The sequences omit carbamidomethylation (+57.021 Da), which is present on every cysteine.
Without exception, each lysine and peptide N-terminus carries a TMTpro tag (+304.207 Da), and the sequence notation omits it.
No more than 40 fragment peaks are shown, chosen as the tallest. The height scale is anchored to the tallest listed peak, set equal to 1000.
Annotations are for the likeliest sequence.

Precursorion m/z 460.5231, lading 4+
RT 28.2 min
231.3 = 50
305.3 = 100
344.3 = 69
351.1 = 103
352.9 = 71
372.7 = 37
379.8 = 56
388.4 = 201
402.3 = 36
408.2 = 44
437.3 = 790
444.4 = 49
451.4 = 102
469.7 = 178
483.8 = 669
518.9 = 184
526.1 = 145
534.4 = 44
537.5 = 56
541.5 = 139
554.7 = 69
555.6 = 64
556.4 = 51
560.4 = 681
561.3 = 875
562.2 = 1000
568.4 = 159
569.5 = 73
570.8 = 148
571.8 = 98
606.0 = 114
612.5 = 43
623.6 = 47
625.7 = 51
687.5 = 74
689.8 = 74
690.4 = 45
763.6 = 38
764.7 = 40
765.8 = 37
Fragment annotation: 437.3: b5 2+; 483.8: y5 2+; 518.9: b6 2+; 568.4: b7 2+; 541.5: y6 2+; 606.0: y7 2+; 451.4: y1; 687.5: y3-NH3; 689.8: y9 2+; 379.8: b4 2+; 231.3: b1 2+; 402.3: y4 2+
Rank 1: RPAEDYVPRK [99%]
PTMs: only the fixed ones | Formula: C70[13C]14H137N19[15N]4O22 | Error: -1.4 ppm | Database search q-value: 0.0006

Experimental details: The sample under study is from Homo sapiens. The protease used was trypsin. Mass spectrometer Orbitrap Eclipse, fragmentation CID. Fragment masses are of low resolution, good to about 0.5 m/z.